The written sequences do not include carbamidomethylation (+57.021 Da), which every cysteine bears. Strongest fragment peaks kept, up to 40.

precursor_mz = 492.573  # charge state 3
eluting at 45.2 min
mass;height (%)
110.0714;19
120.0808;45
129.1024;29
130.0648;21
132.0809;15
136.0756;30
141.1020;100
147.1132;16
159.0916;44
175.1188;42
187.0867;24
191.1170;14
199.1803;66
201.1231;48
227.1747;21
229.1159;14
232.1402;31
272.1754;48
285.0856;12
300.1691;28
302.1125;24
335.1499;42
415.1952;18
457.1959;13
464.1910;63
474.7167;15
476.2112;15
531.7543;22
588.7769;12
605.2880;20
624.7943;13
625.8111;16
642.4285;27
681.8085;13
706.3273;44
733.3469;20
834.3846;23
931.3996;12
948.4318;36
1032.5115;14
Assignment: LWDLNQK[+114.0429]ECR
Match probability: 99%
Modifications: a diglycine remnant of ubiquitin on K7
Calculated monoisotopic mass: 1474.6987 Da
Matched intensity: 39%
Cleavages seen: 9 of 9
Source protein: Apoptotic protease-activating factor 1 (Apaf1, O88879)
Protein's organism: Mus musculus
Observed mass: 1474.697 Da
Residues whose order the peaks leave open: none
Peak identities: 159.0916 = immonium W, 175.1188 = y1, 272.1754 = a2, 300.1691 = b2, 335.1499 = y2, 415.1952 = b3, 464.1910 = y3, 474.7167 = y6(2+), 588.7769 = y8(2+), 681.8085 = y9(2+), 706.3273 = y4, 834.3846 = y5, 931.3996 = y6-17, 948.4318 = y6

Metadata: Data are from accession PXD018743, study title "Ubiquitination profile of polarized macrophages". Source organism: Mus musculus. Urea lysis, DTT reduction, iodoacetamide alkylation, trypsin digestion, C18 desalting, K-ε-GG antibody enrichment (PTMScan); nanoLC on 30 cm C18 column, Q Exactive Plus data-dependent top 10, positive mode. Sample conditions: material: macrophages; treatment: interleukin-4; extract: K-ε-GG ubiquitin remnant peptide enrichment. The peptides come from proteins digested with trypsin. Fragmentation was done with HCD.